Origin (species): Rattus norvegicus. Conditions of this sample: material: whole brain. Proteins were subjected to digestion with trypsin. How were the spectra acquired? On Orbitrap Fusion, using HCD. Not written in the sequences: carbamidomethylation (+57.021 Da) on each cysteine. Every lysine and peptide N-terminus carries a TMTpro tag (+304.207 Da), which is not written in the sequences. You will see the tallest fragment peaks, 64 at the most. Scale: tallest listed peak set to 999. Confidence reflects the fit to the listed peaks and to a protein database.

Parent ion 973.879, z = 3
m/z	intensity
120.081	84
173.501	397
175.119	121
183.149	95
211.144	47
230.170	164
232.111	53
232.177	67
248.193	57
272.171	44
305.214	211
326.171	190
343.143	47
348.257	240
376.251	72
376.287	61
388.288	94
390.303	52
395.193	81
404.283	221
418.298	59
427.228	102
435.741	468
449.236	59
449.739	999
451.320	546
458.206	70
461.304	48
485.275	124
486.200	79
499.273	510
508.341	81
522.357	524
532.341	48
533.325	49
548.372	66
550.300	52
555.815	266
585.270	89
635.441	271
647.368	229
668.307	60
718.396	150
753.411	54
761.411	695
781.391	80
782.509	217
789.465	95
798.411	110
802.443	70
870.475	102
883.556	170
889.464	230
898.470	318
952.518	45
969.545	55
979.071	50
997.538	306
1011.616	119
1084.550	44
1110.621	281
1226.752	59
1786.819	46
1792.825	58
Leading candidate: VGADNHVLPLDCVTLQTFLAK - very strong
Modified residues: only the fixed ones; Chemical formula: C119[13C]14H217N29[15N]4O37S; Calculated mass: 2918.6185 Da; Intensity explained: 69%; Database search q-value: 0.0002; Organism: Rattus norvegicus; Neutral mass: 2918.615 Da; Residues the ladder does not order: P9-D11, V13-L15
Peak labels: 120.081 = Imm-F | 183.149 = int(LP-CO) | 211.144 = int(LP) | 305.214 = intact tag | 326.171 = int(PLD) | 376.287 = a1 | 404.283 = b1 | 449.739 = b6++ | 451.320 = y1 | 461.304 = b2 | 486.200 = int(PLDC) | 499.273 = b7++ | 522.357 = y2 | 532.341 = b3 | 555.815 = b8++ | 585.270 = int(PLDCV) | 635.441 = y3 | 647.368 = b4 | 718.396 = b11++ | 761.411 = b5 | 782.509 = y4 | 798.411 = b12++ | 870.475 = a6 | 883.556 = y5 | 889.464 = b14-H2O++ | 898.470 = b6 | 969.545 = a7 | 997.538 = b7 | 1011.616 = y6 | 1110.621 = b8